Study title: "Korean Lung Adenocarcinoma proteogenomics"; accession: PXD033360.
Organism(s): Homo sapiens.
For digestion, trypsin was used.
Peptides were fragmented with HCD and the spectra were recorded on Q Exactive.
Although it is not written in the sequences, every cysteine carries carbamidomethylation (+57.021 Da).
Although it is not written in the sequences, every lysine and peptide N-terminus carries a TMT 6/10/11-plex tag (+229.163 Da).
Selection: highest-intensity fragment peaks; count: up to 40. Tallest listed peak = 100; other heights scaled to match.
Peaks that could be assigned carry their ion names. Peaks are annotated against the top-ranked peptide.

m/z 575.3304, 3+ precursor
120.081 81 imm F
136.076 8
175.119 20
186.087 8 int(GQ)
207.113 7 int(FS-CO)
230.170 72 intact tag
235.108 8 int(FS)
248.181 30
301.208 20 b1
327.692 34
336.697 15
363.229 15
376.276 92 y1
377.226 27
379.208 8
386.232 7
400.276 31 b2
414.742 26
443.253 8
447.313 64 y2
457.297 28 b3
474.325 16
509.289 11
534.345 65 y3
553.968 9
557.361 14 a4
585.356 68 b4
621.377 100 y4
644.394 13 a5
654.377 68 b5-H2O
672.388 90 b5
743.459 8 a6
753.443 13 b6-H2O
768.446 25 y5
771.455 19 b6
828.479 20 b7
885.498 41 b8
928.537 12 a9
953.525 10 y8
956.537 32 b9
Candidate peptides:
1. AVGQSVGGAFSSAK [99%]
Modifications: only the fixed ones; Molecular formula: C70[13C]8H128N18[15N]2O23; Intensity explained: 81%; Bonds covered: 13 of 13; Protein: Late secretory pathway protein AVL9 homolog (AVL9, Q8NBF6); Protein positions: 609-622